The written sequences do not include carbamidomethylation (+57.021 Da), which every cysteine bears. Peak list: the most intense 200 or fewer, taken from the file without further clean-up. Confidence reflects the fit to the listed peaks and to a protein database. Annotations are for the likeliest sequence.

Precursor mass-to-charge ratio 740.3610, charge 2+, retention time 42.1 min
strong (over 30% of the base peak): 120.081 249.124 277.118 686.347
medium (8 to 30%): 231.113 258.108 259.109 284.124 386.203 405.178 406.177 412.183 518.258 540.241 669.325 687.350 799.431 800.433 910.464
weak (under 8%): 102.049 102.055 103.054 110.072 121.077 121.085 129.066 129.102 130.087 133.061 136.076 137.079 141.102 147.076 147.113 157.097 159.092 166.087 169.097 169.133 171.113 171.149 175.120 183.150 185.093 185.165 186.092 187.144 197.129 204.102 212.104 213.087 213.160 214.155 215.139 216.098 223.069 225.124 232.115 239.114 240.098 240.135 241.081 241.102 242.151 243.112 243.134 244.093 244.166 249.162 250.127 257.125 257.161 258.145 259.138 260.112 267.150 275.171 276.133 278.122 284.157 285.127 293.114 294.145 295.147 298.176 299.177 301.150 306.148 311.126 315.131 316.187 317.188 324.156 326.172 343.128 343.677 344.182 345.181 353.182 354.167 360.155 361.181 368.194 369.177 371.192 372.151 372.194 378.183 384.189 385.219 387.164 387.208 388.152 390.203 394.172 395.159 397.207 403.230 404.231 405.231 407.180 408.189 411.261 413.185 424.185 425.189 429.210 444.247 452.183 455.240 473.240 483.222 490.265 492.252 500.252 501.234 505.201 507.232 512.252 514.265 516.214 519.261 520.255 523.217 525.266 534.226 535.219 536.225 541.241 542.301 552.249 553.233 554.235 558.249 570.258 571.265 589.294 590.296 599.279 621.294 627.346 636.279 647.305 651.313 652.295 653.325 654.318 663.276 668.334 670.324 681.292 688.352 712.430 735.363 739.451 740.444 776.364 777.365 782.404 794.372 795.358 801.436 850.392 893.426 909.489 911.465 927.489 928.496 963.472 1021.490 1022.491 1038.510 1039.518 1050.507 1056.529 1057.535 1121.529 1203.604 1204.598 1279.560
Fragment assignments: 686.347 is y6, 120.081 is imm. F, 277.118 is b2, 249.124 is a2, 687.350 is y6 isotope, 799.431 is y7, 405.178 is internal FEQ, 540.241 is internal PADQQ, 412.183 is internal PADQ, 518.258 is y4, 386.203 is y3-NH3, 284.124 is internal PAD, 910.464 is y8-NH3, 669.325 is y6-NH3, 800.433 is y7 isotope, 259.109 is b2-H2O, 258.108 is internal EQ, 240.098 is internal EQ-H2O, 403.230 is y3, 1056.529 is y9, 424.185 is b3, 278.122 is b2 isotope, 385.219 is y3-H2O, 535.219 is b4-H2O, 1203.604 is y10, 102.055 is a1, 927.489 is y8, 121.085 is imm. F isotope, 147.113 is y1, 258.145 is y2-NH3, 589.294 is y5, 668.334 is y6-H2O, 129.102 is y1-H2O, 911.465 is y8-NH3 isotope, 1057.535 is y9 isotope, 250.127 is a2 isotope, 267.150 is internal FF-CO, 216.098 is internal DQ-CO, 275.171 is y2, 130.087 is y1-NH3, 343.677 is y6++, 214.155 is internal QL-CO, 553.233 is b4, 1204.598 is y10 isotope, 928.496 is y8 isotope, 295.147 is internal FF, 501.234 is y4-NH3, 257.161 is y2-H2O, 387.164 is internal FEQ-H2O, 242.151 is internal QL, 519.261 is y4 isotope, 688.352 is y6 2nd isotope, 244.093 is internal DQ, 541.241 is internal PADQQ isotope, 552.249 is internal FFEQ, 782.404 is y7-NH3, 371.192 is internal EQL, 141.102 is internal PA-CO, 413.185 is internal PADQ isotope, 169.097 is internal PA, 681.292 is b5, 353.182 is internal EQL-H2O, 425.189 is b3 isotope, 670.324 is y6-NH3 isotope, 776.364 is b6-H2O, 257.125 is internal QQ, 344.182 is y6++ isotope, 794.372 is b6, 663.276 is b5-H2O, 315.131 is internal ADQ, 590.296 is y5 isotope, 387.208 is y3-NH3 isotope, 397.207 is internal LPAD, 455.240 is y8-H2O++, 536.225 is b4-H2O isotope, 801.436 is y7 2nd isotope, 285.127 is internal PAD isotope, 520.255 is y9-NH3++, 554.235 is b4 isotope, 404.231 is y3 isotope, 372.194 is internal EQL isotope, 241.102 is internal EQ-H2O isotope, 500.252 is y4-H2O, 372.151 is internal DQQ, 260.112 is b2-H2O isotope
Candidate: EFFEQLPADQQK
Confidence in the match: 0.99
Calculated mass: 1478.7042 Da | Intensity explained: 74% | Observed mass: 1478.707 Da | Order taken from the database: E1-F2
Another precursor seems to contribute: LVFASLDGTNTSQK/2 at m/z 740.89, with 213.160 is b2, 735.363 is y7, 850.392 is y8, 963.472 is y9, 1050.507 is y10

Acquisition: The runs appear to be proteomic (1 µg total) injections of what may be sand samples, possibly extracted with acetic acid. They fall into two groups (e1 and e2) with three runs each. Cleavage enzyme: trypsin. Fragmentation: HCD.